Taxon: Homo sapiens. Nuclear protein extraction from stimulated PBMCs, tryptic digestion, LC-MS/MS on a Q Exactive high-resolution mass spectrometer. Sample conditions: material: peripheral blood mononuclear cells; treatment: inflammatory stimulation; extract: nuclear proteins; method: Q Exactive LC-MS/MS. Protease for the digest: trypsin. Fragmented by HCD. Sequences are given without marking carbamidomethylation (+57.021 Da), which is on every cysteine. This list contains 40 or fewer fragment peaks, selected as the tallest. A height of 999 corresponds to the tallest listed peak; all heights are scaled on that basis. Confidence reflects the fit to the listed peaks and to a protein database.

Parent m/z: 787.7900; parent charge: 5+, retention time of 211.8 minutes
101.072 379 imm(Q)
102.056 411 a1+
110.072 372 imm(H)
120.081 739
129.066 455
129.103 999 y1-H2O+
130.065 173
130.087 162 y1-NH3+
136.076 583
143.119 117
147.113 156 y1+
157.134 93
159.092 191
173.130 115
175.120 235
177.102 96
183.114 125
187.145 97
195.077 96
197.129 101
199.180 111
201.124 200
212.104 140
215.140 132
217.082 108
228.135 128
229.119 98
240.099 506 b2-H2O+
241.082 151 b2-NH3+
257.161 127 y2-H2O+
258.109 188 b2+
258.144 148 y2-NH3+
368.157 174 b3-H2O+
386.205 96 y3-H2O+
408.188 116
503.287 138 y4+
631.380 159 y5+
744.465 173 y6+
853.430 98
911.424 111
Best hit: EQQEAIEHIDEVQN[+0.9840]EIDRLNEQASEEILKVEQK
Confidence in the match: 15%
Alternatives: EQQEAIEHIDEVQNEIDRLN[+0.9840]EQASEEILKVEQK (15%); EQQEAIEHIDEVQ[+0.9840]NEIDRLNEQASEEILKVEQK (10%); EQQEAIEHIDEVQNEIDRLNEQ[+0.9840]ASEEILKVEQK (10%)
Neutral mass: 3933.914 Da